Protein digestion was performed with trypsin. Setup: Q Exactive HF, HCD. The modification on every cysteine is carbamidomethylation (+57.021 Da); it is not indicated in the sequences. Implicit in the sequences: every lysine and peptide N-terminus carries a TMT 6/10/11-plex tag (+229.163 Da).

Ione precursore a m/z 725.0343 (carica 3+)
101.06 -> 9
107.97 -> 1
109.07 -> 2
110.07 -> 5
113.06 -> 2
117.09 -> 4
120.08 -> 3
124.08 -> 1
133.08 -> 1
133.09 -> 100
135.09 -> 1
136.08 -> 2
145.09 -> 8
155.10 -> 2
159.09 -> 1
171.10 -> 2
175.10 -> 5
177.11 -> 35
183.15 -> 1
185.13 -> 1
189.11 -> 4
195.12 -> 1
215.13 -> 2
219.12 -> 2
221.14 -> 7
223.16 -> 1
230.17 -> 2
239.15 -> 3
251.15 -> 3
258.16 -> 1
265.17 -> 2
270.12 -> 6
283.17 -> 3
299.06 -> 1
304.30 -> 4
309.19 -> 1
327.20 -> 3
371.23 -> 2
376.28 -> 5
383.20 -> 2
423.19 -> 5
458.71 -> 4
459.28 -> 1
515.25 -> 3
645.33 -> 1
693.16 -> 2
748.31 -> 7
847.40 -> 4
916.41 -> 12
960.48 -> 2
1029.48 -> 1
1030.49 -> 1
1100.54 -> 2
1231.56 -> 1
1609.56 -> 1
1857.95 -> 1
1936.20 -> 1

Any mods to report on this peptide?
The answer is no.

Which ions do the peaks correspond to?
* 270.12 = y2
* 383.20 = y3
* 645.33 = y5
* 847.40 = y7
* 960.48 = y8
* 748.31 = b4
* 916.41 = b6
* 1029.48 = b7
* 1100.54 = b8
* 110.07 = immonium H
* 136.08 = immonium Y
* 230.17 = tag ion
* 1030.49 = b7 isotope

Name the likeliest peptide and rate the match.
NECDPALALLSDYVLHN
Match probability: 0.99

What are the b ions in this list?
b4, b6, b7 and b8.

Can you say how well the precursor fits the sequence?
Using the theoretical m/z of 725.0314, one obtains an error of +4.0 ppm.

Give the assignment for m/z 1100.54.
That's b8 at m/z 1100.54, in other words the first 8 residues (NECDPALA), charge 1+.

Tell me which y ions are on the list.
y2, y3, y5, y7 and y8.